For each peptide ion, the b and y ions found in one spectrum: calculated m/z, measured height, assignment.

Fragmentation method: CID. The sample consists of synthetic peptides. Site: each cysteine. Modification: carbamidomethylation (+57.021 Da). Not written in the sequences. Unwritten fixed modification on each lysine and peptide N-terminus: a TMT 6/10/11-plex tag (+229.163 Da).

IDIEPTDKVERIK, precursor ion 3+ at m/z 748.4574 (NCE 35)
323.234 50 y3^2+
343.254 110 b1
376.276 200 y1
437.290 10 y5^2+
458.281 390 b2
489.360 50 y2
571.365 90 b3
615.919 999 y6^2+
645.461 90 y3
673.432 100 y7^2+
685.900 50 b8^2+
700.408 350 b4
723.956 80 y8^2+
735.434 110 b9^2+
772.482 659 y9^2+
774.503 20 y4
797.461 10 b5
799.956 60 b10^2+
837.004 150 y10^2+
873.572 50 y5
878.006 70 b11^2+
893.546 659 y11^2+
898.508 40 b6
934.548 160 b12^2+
951.059 460 y12^2+
1013.535 380 b7
1230.830 20 y6
1543.957 20 y9
1598.904 10 b10

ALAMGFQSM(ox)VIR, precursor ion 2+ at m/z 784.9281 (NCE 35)
288.203 30 y2
301.207 529 b1
387.271 60 y3
414.291 719 b2
448.737 10 y7^2+
477.247 20 y8^2+
485.328 999 b3
534.307 80 y4
542.768 30 y9^2+
578.286 20 y10^2+
616.369 799 b4
621.339 240 y5
634.828 10 y11^2+
673.390 410 b5
749.397 150 y6
820.459 330 b6
896.466 110 y7
948.517 430 b7
953.487 609 y8
1035.549 130 b8
1084.528 490 y9
1155.565 699 y10
1182.585 70 b9
1268.649 470 y11
1281.653 120 b10
1394.737 320 b11

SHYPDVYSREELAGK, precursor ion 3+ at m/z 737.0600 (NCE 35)
317.202 49 b1
376.276 65 y1
433.297 115 y2
454.261 65 b2
464.740 16 b6^2+
504.334 82 y3
516.306 33 y7^2+
559.822 33 y8^2+
589.788 49 b8^2+
617.418 262 y4
641.354 49 y9^2+
667.838 65 b9^2+
690.888 999 y10^2+
714.377 164 b4
746.461 33 y5
748.401 16 y11^2+
796.928 426 y12^2+
829.404 344 b5
853.423 49 b12^2+
875.504 49 y6
878.459 131 y13^2+
888.941 33 b13^2+
917.452 65 b14^2+
928.473 49 b6
946.989 147 y14^2+
1091.536 16 b7
1592.848 16 y12

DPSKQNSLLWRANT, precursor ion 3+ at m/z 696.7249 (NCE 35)
345.197 310 b1
443.774 20 b4^2+
461.247 10 y4
507.803 40 b5^2+
564.824 40 b6^2+
608.340 90 b7^2+
647.326 60 y5
664.882 140 b8^2+
721.424 210 b9^2+
760.410 40 y6
814.464 60 b10^2+
823.962 20 y12^2+
872.489 999 y13^2+
873.494 360 y7
928.033 10 b12^2+
960.526 30 y8
985.055 10 b13^2+
1074.569 20 y9
1202.628 10 y10

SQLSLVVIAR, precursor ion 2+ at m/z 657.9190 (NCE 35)
246.156 30 y2
317.202 200 b1
359.240 70 y3
379.250 70 y7^2+
445.261 360 b2
458.309 130 y4
557.377 210 y5
558.345 320 b3
645.377 230 b4
670.461 130 y6
757.493 599 y7
758.461 999 b5
857.529 989 b6
870.577 400 y8
956.598 899 b7
998.636 350 y9
1069.682 340 b8
1140.719 280 b9

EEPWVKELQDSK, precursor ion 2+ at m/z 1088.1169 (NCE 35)
359.213 80 b1
376.276 60 y1
463.308 739 y2
488.255 270 b2
578.335 90 y3
585.308 30 b3
614.361 10 b6^2+
653.393 40 y7^2+
678.882 40 b7^2+
702.927 50 y8^2+
706.393 100 y4
735.424 20 b8^2+
771.387 130 b4
795.966 10 y9^2+
799.453 40 b9^2+
819.477 190 y5
844.493 839 y10^2+
856.967 390 b10^2+
870.456 170 b5
900.483 230 b11^2+
909.014 370 y11^2+
948.520 170 y6
1227.714 170 b6
1305.778 310 y7
1356.756 220 b7
1404.846 110 y8
1469.840 140 b8
1590.926 30 y9
1597.899 120 b9
1687.978 470 y10
1712.926 999 b10
1799.958 60 b11
1817.021 70 y11

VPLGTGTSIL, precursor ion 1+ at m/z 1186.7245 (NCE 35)
426.291 20 b2
539.375 90 b3
591.335 10 y6
596.397 130 b4
648.356 30 y7
697.445 80 b5
754.466 60 b6
761.440 10 y8
855.514 150 b7
858.493 999 y9
942.546 320 b8
1055.630 529 b9

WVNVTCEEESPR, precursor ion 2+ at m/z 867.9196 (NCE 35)
272.172 70 y2
359.204 430 y3
416.250 729 b1
453.685 20 y7^2+
488.246 380 y4
504.209 20 y8^2+
515.318 430 b2
617.289 549 y5
629.361 539 b3
660.298 20 y11^2+
728.429 569 b4
746.332 160 y6
829.477 340 b5
906.362 210 y7
989.508 170 b6
1007.410 699 y8
1106.478 270 y9
1118.550 480 b7
1220.521 959 y10
1247.593 589 b8
1319.590 999 y11
1376.635 749 b9
1463.667 330 b10
1560.720 130 b11